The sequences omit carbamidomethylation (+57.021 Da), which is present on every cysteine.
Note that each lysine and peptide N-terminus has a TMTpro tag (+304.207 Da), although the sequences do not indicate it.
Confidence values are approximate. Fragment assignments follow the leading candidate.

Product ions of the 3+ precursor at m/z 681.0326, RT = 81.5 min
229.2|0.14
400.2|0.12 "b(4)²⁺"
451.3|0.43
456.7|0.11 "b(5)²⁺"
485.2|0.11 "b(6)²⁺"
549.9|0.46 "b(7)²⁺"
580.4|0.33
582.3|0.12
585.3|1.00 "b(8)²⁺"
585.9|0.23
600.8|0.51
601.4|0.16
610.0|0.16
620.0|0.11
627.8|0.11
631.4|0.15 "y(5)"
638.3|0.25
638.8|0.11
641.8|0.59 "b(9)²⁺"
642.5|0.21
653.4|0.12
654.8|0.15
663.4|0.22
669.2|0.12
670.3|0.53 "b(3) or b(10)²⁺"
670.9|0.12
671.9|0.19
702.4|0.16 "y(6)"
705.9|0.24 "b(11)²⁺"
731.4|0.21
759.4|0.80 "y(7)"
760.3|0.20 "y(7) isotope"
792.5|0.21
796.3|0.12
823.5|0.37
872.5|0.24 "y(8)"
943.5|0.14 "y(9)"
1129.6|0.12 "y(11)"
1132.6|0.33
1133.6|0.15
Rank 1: DHLELGEALGAIDVER, probability 0.99
Mods: only the fixed ones | Elemental formula: C82[13C]7H146N22[15N]2O30 | Error: -2.6 ppm | Backbone bonds with an ion: 8 of 15 | Protein: Serine--tRNA ligase (serS, A0ABY3X2E1) | Location: 139-154 | Organism: Streptomyces formicae | Neutral mass: 2040.076 Da

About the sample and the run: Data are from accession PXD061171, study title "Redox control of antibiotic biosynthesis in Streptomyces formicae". Species: Streptomyces formicae. Experimental condition: material: whole-cell biomass; medium: SFM agar; time: 5 days growth. The protease used was trypsin. MS instrument: Orbitrap Eclipse | fragmentation: CID. MS2 resolution: low (0.5 m/z tolerance).